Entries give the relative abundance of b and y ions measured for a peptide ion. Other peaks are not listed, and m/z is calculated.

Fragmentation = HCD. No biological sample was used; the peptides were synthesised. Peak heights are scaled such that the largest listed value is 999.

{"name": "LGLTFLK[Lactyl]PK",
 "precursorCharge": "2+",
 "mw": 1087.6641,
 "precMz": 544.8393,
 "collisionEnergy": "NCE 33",
 "msms": {"147.113": [127, "y(1)+"], "171.113": [295, "b(2)+"], "244.166": [876, "y(2)+"], "284.197": [133, "b(3)+"], "352.721": [28, "y(5)++"], "385.245": [62, "b(4)+"], "403.245": [17, "y(6)++"], "444.282": [601, "y(3)+"], "532.313": [64, "b(5)+"], "557.366": [405, "y(4)+"], "704.434": [678, "y(5)+"], "805.482": [999, "y(6)+"], "918.566": [146, "y(7)+"], "975.587": [558, "y(8)+"]}}

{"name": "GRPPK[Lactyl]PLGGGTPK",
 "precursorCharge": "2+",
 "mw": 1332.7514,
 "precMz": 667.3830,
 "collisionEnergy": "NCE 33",
 "msms": {"147.113": [171, "y(1)+"], "214.130": [268, "b(2)+"], "244.166": [999, "y(2)+"], "345.213": [36, "y(3)+"], "353.206": [25, "b(6)++"], "495.280": [57, "b(10)++"], "516.278": [31, "y(6)+"], "545.804": [56, "b(11)++"], "560.822": [122, "y(11)++"], "608.351": [224, "b(5)+"], "726.414": [124, "y(8)+"], "818.488": [124, "b(7)+"], "875.510": [59, "b(8)+"], "932.531": [73, "b(9)+"], "989.553": [163, "b(10)+"], "1023.583": [25, "y(10)+"], "1090.600": [709, "b(11)+"], "1120.636": [275, "y(11)+"]}}

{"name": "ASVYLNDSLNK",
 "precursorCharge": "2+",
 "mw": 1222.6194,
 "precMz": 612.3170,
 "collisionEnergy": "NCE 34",
 "msms": {"147.113": [798, "y(1)+"], "159.076": [93, "b(2)+"], "258.145": [100, "b(3)+"], "261.156": [205, "y(2)+"], "374.240": [137, "y(3)+"], "461.272": [132, "y(4)+"], "690.342": [620, "y(6)+"], "803.426": [999, "y(7)+"], "850.394": [89, "b(8)+"], "963.478": [138, "b(9)+"]}}

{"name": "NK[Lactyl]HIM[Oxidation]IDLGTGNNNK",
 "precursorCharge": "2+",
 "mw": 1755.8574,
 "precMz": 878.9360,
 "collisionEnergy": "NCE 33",
 "msms": {"147.113": [126, "y(1)+"], "261.156": [251, "y(2)+"], "315.166": [450, "b(2)+"], "375.199": [101, "y(3)+"], "452.225": [999, "b(3)+"], "489.242": [81, "y(4)+"], "546.263": [209, "y(5)+"], "565.309": [377, "b(4)+"], "704.332": [320, "y(7)+"], "712.345": [180, "b(5)+"], "721.856": [136, "y(13)++"], "817.416": [331, "y(8)+"], "932.443": [244, "y(9)+"], "940.456": [136, "b(7)+"], "1045.527": [156, "y(10)+"], "1192.563": [245, "y(11)+"], "1305.647": [132, "y(12)+"], "1442.706": [86, "y(13)+"]}}

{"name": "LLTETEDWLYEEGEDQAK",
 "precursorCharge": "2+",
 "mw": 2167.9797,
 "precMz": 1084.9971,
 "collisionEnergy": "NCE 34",
 "msms": {"147.113": [96, "y(1)+"], "218.150": [122, "y(2)+"], "227.175": [349, "b(2)+"], "328.223": [145, "b(3)+"], "346.208": [154, "y(3)+"], "461.235": [285, "y(4)+"], "590.278": [106, "y(5)+"], "647.299": [504, "y(6)+"], "776.342": [384, "y(7)+"], "802.383": [66, "b(7)+"], "905.385": [335, "y(8)+"], "1068.448": [999, "y(9)+"], "1181.532": [532, "y(10)+"], "1367.611": [296, "y(11)+"], "1482.638": [191, "y(12)+"], "1611.681": [98, "y(13)+"], "1712.729": [77, "y(14)+"]}}

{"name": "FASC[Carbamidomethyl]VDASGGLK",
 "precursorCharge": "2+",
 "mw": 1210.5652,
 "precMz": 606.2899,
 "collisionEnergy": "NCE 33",
 "msms": {"147.113": [148, "y(1)+"], "219.113": [513, "b(2)+"], "260.197": [50, "y(2)+"], "306.145": [101, "b(3)+"], "317.218": [73, "y(3)+"], "374.240": [195, "y(4)+"], "453.721": [94, "y(9)++"], "461.272": [241, "y(5)+"], "466.175": [13, "b(4)+"], "497.237": [16, "y(10)++"], "532.309": [382, "y(6)+"], "647.336": [880, "y(7)+"], "746.404": [771, "y(8)+"], "906.435": [353, "y(9)+"], "993.467": [999, "y(10)+"], "1064.504": [277, "y(11)+"]}}

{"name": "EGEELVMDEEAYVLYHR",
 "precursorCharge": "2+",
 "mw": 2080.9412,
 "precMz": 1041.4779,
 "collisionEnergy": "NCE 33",
 "msms": {"175.119": [300, "y(1)+"], "187.071": [214, "b(2)+"], "312.178": [175, "y(2)+"], "316.114": [338, "b(3)+"], "445.157": [250, "b(4)+"], "475.241": [232, "y(3)+"], "558.241": [139, "b(5)+"], "588.325": [238, "y(4)+"], "657.309": [55, "b(6)+"], "687.394": [139, "y(5)+"], "788.349": [21, "b(7)+"], "850.457": [213, "y(6)+"], "921.494": [305, "y(7)+"], "1050.537": [192, "y(8)+"], "1179.579": [420, "y(9)+"], "1294.606": [524, "y(10)+"], "1425.647": [999, "y(11)+"], "1524.715": [419, "y(12)+"], "1637.799": [108, "y(13)+"]}}

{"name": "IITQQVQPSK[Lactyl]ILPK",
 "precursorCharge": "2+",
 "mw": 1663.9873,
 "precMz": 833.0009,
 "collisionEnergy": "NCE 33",
 "msms": {"147.113": [239, "y(1)+"], "227.175": [483, "b(2)+"], "244.166": [562, "y(2)+"], "328.223": [172, "b(3)+"], "357.250": [231, "y(3)+"], "456.282": [71, "b(4)+"], "470.334": [55, "y(4)+"], "584.340": [133, "b(5)+"], "605.364": [532, "y(10)++"], "670.450": [60, "y(5)+"], "683.409": [100, "b(6)+"], "854.535": [999, "y(7)+"], "982.593": [352, "y(8)+"], "1081.662": [528, "y(9)+"], "1195.668": [60, "b(10)+"], "1209.720": [275, "y(10)+"], "1438.826": [110, "y(12)+"]}}

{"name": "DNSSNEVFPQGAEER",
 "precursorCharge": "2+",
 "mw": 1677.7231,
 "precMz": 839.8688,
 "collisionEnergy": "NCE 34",
 "msms": {"175.119": [213, "y(1)+"], "230.077": [91, "b(2)+"], "317.109": [66, "b(3)+"], "561.263": [110, "y(5)+"], "786.374": [999, "y(7)+"], "933.442": [655, "y(8)+"], "1032.511": [267, "y(9)+"], "1275.596": [92, "y(11)+"]}}